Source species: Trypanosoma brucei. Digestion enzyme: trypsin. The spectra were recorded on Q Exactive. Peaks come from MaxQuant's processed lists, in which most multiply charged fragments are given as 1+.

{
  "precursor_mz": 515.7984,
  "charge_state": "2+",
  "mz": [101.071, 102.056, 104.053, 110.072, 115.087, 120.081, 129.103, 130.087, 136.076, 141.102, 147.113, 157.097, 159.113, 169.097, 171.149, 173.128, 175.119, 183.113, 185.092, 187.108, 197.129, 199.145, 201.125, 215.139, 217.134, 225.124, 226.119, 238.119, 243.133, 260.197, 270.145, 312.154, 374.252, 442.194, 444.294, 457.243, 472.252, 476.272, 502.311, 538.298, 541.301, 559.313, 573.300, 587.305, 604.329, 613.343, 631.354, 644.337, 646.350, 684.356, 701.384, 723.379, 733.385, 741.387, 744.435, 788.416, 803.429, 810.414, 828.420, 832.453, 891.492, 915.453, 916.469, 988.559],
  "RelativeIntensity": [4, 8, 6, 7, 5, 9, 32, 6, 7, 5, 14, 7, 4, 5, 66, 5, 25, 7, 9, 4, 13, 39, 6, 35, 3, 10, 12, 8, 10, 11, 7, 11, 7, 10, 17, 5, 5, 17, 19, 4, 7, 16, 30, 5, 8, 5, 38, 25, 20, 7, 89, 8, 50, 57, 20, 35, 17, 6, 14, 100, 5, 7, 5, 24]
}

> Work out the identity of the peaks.
175.119 → y1
444.294 → y4
646.350 → y6
733.385 → y7
832.453 → y8
199.145 → b2
587.305 → b6
171.149 → a2
559.313 → a6

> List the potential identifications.
VVVSSDAVVR, probability 99%

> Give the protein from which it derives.
Uncharacterized protein (Tb07.10C21.500, Q582G8), residues 211 to 220.

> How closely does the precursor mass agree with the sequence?
Calculated m/z 515.7982 implies an error of +0.4 ppm.

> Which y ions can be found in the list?
y1, y4, y6, y7 and y8.